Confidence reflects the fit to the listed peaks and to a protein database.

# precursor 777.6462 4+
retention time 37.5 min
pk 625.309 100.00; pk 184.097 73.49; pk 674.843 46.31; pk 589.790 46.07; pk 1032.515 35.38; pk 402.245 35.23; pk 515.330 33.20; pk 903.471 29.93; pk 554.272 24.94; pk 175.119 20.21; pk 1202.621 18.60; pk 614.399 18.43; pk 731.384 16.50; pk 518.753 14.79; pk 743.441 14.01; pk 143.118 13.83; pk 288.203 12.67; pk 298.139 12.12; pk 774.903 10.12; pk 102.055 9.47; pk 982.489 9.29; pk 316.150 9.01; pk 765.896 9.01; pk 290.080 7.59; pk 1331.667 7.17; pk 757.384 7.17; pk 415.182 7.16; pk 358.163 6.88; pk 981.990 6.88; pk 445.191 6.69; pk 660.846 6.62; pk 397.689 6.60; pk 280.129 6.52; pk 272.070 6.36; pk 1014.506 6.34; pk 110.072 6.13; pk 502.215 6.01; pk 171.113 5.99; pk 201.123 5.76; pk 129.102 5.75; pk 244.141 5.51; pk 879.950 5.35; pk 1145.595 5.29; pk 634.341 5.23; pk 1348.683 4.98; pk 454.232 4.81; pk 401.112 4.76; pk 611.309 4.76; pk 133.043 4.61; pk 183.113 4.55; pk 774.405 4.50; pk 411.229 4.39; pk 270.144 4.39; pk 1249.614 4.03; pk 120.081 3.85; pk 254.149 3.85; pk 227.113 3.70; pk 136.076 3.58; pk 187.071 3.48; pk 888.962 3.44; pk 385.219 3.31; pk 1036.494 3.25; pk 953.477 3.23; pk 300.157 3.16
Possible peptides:
1. SRPVGHC(cam)LEAAAVLSK(succ)EGIEC(cam)EVINLR: very likely, 90%
Molecular formula: C131H219N39O44S2; Intensity explained: 84%; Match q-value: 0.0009; Protein's organism: Mus musculus; Precursor neutral mass: 3106.556 Da; Residues whose order the peaks leave open: S1-R2, P3-H6
Peak identities:
pk 625.309 100.00 b12++; pk 184.097 73.49 none; pk 674.843 46.31 b13++; pk 589.790 46.07 b11++; pk 1032.515 35.38 y8; pk 402.245 35.23 y3; pk 515.330 33.20 y4; pk 903.471 29.93 y7; pk 554.272 24.94 b10++; pk 175.119 20.21 y1; pk 1202.621 18.60 y10; pk 614.399 18.43 y5; pk 731.384 16.50 b14++; pk 518.753 14.79 b9++; pk 743.441 14.01 y6; pk 143.118 13.83 int AV-CO; pk 288.203 12.67 y2; pk 298.139 12.12 int SK(succ)-H2O; pk 774.903 10.12 b15++; pk 102.055 9.47 immonium E; pk 982.489 9.29 b18++ 13C; pk 316.150 9.01 int SK(succ); pk 765.896 9.01 b15-H2O++; pk 290.080 7.59 int EC(cam); pk 1331.667 7.17 y11; pk 757.384 7.17 none; pk 415.182 7.16 int K(succ)EG; pk 358.163 6.88 int K(succ)E; pk 981.990 6.88 b18++; pk 445.191 6.69 int SK(succ)E; pk 660.846 6.62 none; pk 397.689 6.60 b7++; pk 280.129 6.52 none; pk 272.070 6.36 int EC(cam)-H2O; pk 1014.506 6.34 y8-H2O; pk 110.072 6.13 immonium H; pk 502.215 6.01 int SK(succ)EG; pk 171.113 5.99 int AV; pk 201.123 5.76 int LS; pk 129.102 5.75 none; pk 244.141 5.51 b2; pk 879.950 5.35 b16-H2O++; pk 1145.595 5.29 y9; pk 634.341 5.23 b6; pk 1348.683 4.98 b13; pk 454.232 4.81 b8++; pk 401.112 4.76 none; pk 611.309 4.76 none; pk 133.043 4.61 immonium C(cam); pk 183.113 4.55 int LS-H2O; pk 774.405 4.50 none; pk 411.229 4.39 none; pk 270.144 4.39 none; pk 1249.614 4.03 b12; pk 120.081 3.85 none; pk 254.149 3.85 int PVG; pk 227.113 3.70 b2-NH3; pk 136.076 3.58 none; pk 187.071 3.48 int EG; pk 888.962 3.44 b16++; pk 385.219 3.31 y3-NH3; pk 1036.494 3.25 b9; pk 953.477 3.23 b17++; pk 300.157 3.16 int EGI

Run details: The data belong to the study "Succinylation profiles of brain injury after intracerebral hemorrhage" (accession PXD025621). The sample under study is from Mus musculus. Sample details: strain: C57BL/6; material: brain tissue; treatment: sham (saline injection); time: 3 days after surgery; extract: succinyllysine-enriched peptides. Enzyme used for proteolysis: trypsin. Instrument: Q Exactive HF (fragmentation by HCD).